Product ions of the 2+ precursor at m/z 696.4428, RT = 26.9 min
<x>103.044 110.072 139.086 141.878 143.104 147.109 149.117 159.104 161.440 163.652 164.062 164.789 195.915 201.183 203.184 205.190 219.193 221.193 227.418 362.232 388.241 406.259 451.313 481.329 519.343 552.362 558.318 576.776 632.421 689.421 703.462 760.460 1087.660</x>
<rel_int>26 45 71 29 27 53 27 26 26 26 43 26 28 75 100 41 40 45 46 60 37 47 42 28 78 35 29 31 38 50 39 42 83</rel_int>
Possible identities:
#1 [+304.2054]-TLIAHTK[+304.2054] 0.99
Calculated mass: 1390.8758 Da; Error: -3.4 ppm; Share of listed intensity explained: 29%; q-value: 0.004; Protein's organism: Capra hircus; Order not fixed by the main ion series: none
Identified fragments:
b2 519.343
y3 689.421
b1 406.259
imm(H) 110.072
y1 451.313
y4 760.460
b4 703.462
b3 632.421
y2 552.362

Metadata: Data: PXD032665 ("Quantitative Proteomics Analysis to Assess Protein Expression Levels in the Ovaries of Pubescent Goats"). The specimen is from Capra hircus. Recorded for this sample: strain: Anhui white goat; material: ovary; itraq mix: prepubertal and pubertal ovaries. The proteins were cleaved with trypsin. Spectra from Q Exactive HF.